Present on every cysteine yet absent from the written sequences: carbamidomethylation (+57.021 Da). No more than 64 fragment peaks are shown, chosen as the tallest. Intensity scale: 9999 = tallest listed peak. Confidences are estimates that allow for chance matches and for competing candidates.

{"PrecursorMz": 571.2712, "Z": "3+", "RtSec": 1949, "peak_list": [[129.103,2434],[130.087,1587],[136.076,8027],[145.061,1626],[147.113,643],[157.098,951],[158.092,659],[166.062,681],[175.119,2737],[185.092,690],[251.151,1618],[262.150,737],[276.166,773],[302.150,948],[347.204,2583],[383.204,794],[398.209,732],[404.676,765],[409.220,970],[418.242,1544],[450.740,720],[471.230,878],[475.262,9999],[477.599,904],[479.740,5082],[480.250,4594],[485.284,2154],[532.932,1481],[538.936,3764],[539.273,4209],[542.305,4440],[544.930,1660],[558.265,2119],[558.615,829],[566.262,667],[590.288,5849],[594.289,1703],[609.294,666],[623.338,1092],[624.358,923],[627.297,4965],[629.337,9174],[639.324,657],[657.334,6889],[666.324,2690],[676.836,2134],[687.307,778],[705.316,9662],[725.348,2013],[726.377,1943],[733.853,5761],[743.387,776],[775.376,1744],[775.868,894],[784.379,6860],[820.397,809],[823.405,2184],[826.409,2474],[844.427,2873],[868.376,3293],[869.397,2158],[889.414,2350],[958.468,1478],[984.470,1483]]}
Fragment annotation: [(136.076, "imm. Y"), (145.061, "b1+"), (158.092, "y1-NH3+"), (175.119, "y1+"), (276.166, "y2+"), (347.204, "y3+"), (418.242, "y4+"), (475.262, "y5+"), (485.284, "int(VRQT)"), (590.288, "y6+"), (627.297, "y11++"), (676.836, "y12++"), (687.307, "y7-H2O+"), (705.316, "y7+"), (725.348, "y13-NH3++"), (733.853, "y13++"), (743.387, "b6+"), (775.376, "y14-H2O++"), (775.868, "y14-NH3++"), (784.379, "y14++"), (826.409, "b7-H2O+"), (844.427, "b7+"), (868.376, "y8+")]
Best match: [+43.0058]-TTNVRQTYDDGAATR
Estimated confidence: secure
Also possible: none in contention
Mods: carbamylation on the N-terminus
Formula: C68H110N24O28
Theoretical neutral mass: 1710.7921 Da
Precursor mass error: -0.2 ppm
Matched intensity: 50%
Source protein: Zinc finger CCCH domain-containing protein 14 (ZC3H14, Q6PJT7)
Neutral mass: 1710.792 Da

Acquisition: The sample material stems from Homo sapiens. Recorded for this sample: strain: U2OS; treatment: untreated; time: 0 h; extract: His10-SUMO-2 conjugate purification (denaturing). Protease for the digest: trypsin. Which fragmentation method? HCD.